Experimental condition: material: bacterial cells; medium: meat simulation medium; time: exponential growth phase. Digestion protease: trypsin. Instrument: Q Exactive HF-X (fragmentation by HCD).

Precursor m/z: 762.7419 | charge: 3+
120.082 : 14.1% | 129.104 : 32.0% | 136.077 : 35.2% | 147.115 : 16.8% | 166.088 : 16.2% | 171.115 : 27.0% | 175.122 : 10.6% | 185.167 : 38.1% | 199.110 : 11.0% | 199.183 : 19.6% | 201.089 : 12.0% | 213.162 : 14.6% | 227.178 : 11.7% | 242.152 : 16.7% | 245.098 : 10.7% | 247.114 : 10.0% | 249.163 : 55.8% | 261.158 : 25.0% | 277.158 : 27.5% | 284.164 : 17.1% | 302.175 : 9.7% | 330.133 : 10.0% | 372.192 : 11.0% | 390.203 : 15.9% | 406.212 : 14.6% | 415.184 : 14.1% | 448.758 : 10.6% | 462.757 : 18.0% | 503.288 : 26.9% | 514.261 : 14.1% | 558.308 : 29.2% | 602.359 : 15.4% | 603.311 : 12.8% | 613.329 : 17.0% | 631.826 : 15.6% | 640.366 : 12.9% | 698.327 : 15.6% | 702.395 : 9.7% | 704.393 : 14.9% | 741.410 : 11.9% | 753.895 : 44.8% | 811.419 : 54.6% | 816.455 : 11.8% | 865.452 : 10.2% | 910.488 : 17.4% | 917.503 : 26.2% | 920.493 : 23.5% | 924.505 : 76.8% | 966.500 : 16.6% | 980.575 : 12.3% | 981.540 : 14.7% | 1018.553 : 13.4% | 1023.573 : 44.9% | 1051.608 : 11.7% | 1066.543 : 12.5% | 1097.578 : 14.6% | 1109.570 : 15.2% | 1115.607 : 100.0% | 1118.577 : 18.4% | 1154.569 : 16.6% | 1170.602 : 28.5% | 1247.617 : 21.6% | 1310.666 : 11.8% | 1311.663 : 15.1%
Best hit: IIGHNFELVM[Oxidation]PTTDVVIENK with an M+1 precursor, probability 90%
Chemical formula: C102H165N25O32S | Monoisotopic mass: 2284.1773 Da | Matched intensity: 55% | Backbone bonds with an ion: 13 of 19 | Observed mass: 2285.204 Da (M+1 peak) | Order not fixed by the main ion series: G3-E7, D14-V15
Peak identities:
147.115: y1
261.158: y2
390.203: y3
503.288: y4
602.359: y5
816.455: y7
917.503: y8
1018.553: y9
1115.607: y10
558.308: y10 2+
631.826: y11 2+
227.178: b2
811.419: b7
406.212: b7 2+
924.505: b8
462.757: b8 2+
1023.573: b9
1170.602: b10
129.104: y1-H2O
372.192: y3-H2O
199.183: a2
171.115: int. IG
185.167: int. LV-CO
199.110: int. PT
213.162: int. LV
245.098: int. M[Oxidation]P
247.114: int. VM[Oxidation]
613.329: int. PTTDVV
120.082: imm(F)